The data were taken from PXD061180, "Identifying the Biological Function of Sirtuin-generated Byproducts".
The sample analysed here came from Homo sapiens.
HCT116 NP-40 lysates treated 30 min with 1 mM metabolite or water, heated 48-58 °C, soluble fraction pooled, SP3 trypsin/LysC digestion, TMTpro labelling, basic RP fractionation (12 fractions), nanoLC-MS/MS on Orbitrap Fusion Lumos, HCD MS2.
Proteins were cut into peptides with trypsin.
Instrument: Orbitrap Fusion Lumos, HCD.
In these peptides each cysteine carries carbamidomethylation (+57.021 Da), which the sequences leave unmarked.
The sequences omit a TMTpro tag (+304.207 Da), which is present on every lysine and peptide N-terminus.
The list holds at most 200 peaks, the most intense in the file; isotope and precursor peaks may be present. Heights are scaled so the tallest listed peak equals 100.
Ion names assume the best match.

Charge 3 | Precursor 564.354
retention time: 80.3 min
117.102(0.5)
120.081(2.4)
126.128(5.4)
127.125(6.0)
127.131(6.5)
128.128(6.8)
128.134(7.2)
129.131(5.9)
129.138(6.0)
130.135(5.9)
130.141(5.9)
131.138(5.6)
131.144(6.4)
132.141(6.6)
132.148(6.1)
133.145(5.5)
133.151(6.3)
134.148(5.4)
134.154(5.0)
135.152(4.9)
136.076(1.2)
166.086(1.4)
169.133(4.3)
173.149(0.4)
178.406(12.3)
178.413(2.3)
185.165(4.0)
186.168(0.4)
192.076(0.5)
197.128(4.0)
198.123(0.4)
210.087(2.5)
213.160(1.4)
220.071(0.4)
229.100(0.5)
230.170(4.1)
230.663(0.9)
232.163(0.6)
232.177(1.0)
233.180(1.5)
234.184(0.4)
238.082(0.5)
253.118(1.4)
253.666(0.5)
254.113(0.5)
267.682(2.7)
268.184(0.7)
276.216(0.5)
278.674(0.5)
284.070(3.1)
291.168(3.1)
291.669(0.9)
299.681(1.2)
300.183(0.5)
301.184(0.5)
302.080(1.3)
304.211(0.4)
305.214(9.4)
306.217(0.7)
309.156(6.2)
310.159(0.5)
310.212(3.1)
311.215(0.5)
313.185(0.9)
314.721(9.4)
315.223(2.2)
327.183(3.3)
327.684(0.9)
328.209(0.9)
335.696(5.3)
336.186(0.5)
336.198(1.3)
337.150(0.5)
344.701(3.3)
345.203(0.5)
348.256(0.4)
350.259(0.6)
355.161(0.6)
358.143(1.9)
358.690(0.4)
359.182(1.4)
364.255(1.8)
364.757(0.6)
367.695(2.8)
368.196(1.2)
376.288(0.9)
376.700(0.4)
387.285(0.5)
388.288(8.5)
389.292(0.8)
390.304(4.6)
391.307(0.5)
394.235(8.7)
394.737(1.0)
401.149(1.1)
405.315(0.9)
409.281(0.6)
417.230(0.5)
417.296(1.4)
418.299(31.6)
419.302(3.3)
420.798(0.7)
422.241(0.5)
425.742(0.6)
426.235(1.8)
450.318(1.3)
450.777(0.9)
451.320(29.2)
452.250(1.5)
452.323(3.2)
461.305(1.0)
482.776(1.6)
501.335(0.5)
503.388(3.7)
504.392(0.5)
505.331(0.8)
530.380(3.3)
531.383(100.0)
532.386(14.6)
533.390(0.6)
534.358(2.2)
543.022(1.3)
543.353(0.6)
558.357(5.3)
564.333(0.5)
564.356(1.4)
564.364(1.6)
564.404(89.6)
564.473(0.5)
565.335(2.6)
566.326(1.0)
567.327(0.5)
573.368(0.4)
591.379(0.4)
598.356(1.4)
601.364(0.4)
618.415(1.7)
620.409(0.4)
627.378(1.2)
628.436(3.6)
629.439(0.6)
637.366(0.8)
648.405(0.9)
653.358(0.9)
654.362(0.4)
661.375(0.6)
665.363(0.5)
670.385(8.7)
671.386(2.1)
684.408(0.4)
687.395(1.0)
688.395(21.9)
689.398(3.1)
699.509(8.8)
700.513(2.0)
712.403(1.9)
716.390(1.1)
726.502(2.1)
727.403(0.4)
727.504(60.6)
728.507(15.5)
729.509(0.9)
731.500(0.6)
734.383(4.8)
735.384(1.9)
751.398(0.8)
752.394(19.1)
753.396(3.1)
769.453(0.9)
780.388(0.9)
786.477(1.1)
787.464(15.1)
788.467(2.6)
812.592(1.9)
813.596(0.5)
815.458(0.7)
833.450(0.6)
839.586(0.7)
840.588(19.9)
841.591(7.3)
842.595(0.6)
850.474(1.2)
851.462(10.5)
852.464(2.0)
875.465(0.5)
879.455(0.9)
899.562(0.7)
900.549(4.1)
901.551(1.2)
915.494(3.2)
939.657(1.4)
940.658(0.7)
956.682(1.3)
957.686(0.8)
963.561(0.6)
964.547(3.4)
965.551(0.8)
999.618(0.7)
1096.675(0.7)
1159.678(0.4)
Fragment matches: y1 = 451.320, y2 = 598.356, y2(2+) = 299.681, y4 = 752.394, y4(2+) = 376.700, y5 = 851.462, y5(2+) = 426.235, y6 = 964.547, y6(2+) = 482.776, b1 = 418.299, b2 = 531.383, b3 = 628.436, b4 = 727.504, b5 = 840.588, b6 = 939.657, y2-CH4SO = 534.358, y2-CH4SO(2+) = 267.682, y2-NH3(2+) = 291.168, y3-CH4SO = 591.379, y3-H2O = 637.366, y4-CH4SO = 688.395, y4-H2O = 734.383, y4-CH4SO(2+) = 344.701, y5-CH4SO = 787.464, y5-CH4SO(2+) = 394.235, y6-CH4SO = 900.549, y6-CH4SO(2+) = 450.777, y7-CH4SO = 999.618, y8-CH4SO = 1096.675, a1 = 390.304, a2 = 503.388, a4 = 699.509, a5 = 812.592, prec-CH4SO(3+) = 543.022, prec(3+) = 564.356, int. PV-CO = 169.133, int. VL-CO = 185.165, int. PV = 197.128, int. VL = 213.160, int. VN(-17.03)G = 254.113, int. N(-17.03)GM(+15.99) = 302.080, int. IPV = 310.212, int. VN(-17.03)GM(+15.99) = 401.149, int. PVLV = 409.281, tag ion = 305.214, reporter ion = 126.128, reporter ion = 127.125, reporter ion = 127.131, reporter ion = 128.128, reporter ion = 128.134, reporter ion = 129.131, reporter ion = 129.138, reporter ion = 130.135, reporter ion = 130.141, reporter ion = 131.138, reporter ion = 131.144, reporter ion = 132.141, reporter ion = 132.148, reporter ion = 133.145, reporter ion = 133.151, reporter ion = 134.148, reporter ion = 134.154, reporter ion = 135.152, int. VL-CO isotope = 186.168, y2-CH4SO(2+) isotope = 268.184, y2-NH3(2+) isotope = 291.669, y2(2+) isotope = 300.183, tag ion isotope = 306.217, int. IPV isotope = 311.215, y4-CH4SO(2+) isotope = 345.203, a1 isotope = 391.307, y5-CH4SO(2+) isotope = 394.737, b1 isotope = 419.302, y1 isotope = 452.323, a2 isotope = 504.392, b2 isotope = 532.386, b2 2nd isotope = 533.390, prec-CH4SO(3+) isotope = 543.353, b3 isotope = 629.439, y4-CH4SO isotope = 689.398, a4 isotope = 700.513, b4 isotope = 728.507, b4 2nd isotope = 729.509, y4-H2O isotope = 735.384, y4 isotope = 753.396, y5-CH4SO isotope = 788.467, a5 isotope = 813.596, b5 isotope = 841.591, b5 2nd isotope = 842.595, y5 isotope = 852.464, y6-CH4SO isotope = 901.551, b6 isotope = 940.658, y6 isotope = 965.551
Call: LIPVLVN(-17.03)GM(+15.99)K (75%)
Observed mass: 1690.040 Da